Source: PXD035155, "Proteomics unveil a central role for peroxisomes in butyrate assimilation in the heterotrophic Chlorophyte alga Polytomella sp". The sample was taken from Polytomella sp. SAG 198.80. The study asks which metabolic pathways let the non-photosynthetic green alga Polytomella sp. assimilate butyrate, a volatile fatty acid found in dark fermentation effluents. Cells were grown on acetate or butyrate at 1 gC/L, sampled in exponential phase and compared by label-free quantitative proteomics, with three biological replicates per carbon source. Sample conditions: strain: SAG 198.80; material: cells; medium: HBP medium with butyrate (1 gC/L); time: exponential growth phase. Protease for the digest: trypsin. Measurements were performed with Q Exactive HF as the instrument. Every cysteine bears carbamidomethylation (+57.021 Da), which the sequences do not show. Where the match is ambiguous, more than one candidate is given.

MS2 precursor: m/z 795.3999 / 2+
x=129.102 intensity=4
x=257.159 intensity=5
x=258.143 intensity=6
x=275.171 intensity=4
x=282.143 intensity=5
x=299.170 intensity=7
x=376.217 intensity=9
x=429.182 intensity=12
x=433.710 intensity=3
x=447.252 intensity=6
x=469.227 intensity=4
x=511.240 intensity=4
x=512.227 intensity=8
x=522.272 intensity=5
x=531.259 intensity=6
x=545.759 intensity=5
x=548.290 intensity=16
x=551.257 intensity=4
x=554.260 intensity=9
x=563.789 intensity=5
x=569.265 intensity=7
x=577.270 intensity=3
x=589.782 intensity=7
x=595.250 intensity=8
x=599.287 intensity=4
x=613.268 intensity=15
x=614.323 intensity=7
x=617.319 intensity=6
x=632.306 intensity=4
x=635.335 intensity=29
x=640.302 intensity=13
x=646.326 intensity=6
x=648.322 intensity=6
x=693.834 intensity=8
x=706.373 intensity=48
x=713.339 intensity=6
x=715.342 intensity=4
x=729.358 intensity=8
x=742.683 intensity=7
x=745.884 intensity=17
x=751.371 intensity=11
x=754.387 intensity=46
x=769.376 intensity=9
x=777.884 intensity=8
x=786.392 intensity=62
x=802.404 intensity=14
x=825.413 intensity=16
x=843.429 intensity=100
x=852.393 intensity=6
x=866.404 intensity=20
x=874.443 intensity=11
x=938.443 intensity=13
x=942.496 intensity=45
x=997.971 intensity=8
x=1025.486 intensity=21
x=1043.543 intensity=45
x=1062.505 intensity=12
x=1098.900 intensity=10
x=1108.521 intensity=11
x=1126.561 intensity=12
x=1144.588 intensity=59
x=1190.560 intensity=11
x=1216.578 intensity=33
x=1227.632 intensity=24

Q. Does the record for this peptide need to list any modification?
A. Yes, specifically oxidation on M4.

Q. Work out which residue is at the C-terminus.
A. Lysine, written K.

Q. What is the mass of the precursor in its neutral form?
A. Taking the proton mass 1.00728 off the m/z and then multiplying by 2 gives 1588.785 Da.

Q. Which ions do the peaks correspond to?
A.
| m/z | ion |
|---|---|
| 843.429 | y_8 |
| 786.392 | precursor-H2O++ |
| 1144.588 | y_11 |
| 706.373 | y_7 |
| 942.496 | y_9 |
| 1043.543 | y_10 |
| 635.335 | y_6 |
| 1227.632 | y_12-CH4SO |
| 866.404 | b_8-H2O |
| 825.413 | y_8-H2O |
| 938.443 | b_9-NH3 |
| 429.182 | b_4-NH3 |
| 376.217 | y_3 |
| 729.358 | b_7-H2O |
| 299.170 | b_3 |
| 646.326 | y_12++ |
| 617.319 | y_6-H2O |
| 258.143 | y_2-NH3 |
| 713.339 | b_14-H2O++ |
| 447.252 | y_4 |
| 522.272 | y_10++ |
| 563.789 | y_11-H2O++ |
| 282.143 | b_3-NH3 |
| 257.159 | y_2-H2O |
| 129.102 | y_1-H2O |
| 469.227 | b_9-H2O++ |
| 599.287 | b_12-NH3++ |
| 275.171 | y_2 |
| 433.710 | b_8-H2O++ |

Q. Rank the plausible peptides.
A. QGLM[+15.9949]TTVHASTATQK, firm, 99%

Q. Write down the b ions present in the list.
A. b3.